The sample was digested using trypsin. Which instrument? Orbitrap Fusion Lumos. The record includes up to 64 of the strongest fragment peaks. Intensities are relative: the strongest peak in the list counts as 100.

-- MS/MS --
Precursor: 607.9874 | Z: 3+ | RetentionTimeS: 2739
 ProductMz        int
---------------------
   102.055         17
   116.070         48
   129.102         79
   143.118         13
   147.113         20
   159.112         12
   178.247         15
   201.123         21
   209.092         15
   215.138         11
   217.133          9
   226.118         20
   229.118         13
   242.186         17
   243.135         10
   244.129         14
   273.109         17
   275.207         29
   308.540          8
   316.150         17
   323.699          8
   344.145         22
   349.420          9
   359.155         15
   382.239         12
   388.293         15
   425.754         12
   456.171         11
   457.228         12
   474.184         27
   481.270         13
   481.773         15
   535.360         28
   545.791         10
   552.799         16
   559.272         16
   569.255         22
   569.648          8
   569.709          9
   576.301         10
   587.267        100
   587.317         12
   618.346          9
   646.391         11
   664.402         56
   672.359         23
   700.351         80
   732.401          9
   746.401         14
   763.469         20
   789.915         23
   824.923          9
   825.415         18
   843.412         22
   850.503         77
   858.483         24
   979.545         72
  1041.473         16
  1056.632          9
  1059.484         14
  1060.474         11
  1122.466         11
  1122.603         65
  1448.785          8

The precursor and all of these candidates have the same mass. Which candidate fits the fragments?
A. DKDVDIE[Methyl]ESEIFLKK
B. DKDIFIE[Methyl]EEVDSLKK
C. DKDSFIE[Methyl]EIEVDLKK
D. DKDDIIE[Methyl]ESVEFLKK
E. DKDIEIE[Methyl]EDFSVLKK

DKDDIIE[Methyl]ESVEFLKK, listed as D.

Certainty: 0.90
Interpreted peaks:
* 147.113 = y_1
* 275.207 = y_2
* 388.293 = y_3
* 535.360 = y_4
* 664.402 = y_5
* 763.469 = y_6
* 382.239 = y_6^2+
* 850.503 = y_7
* 425.754 = y_7^2+
* 979.545 = y_8
* 1122.603 = y_9
* 618.346 = y_10^2+
* 732.401 = y_12^2+
* 789.915 = y_13^2+
* 569.648 = y_14^3+
* 244.129 = b_2
* 359.155 = b_3
* 474.184 = b_4
* 587.267 = b_5
* 700.351 = b_6
* 843.412 = b_7
* 1059.484 = b_9
* 129.102 = y_1-H2O
* 646.391 = y_5-H2O
* 323.699 = y_5-H2O^2+
* 481.270 = y_8-H2O^2+
* 552.799 = y_9-H2O^2+
* 226.118 = b_2-H2O
* 456.171 = b_4-H2O
* 569.255 = b_5-H2O
* 1041.473 = b_9-H2O
* 559.272 = a_5
* 672.359 = a_6
* 201.123 = int. DI-CO
* 229.118 = int. DI
* 242.186 = int. LK
* 273.109 = int. E[Methyl]E
* 316.150 = int. ESV
* 344.145 = int. DDI
* 457.228 = int. DDII
* 102.055 = immonium E
* 481.773 = y_8-H2O^2+ M+1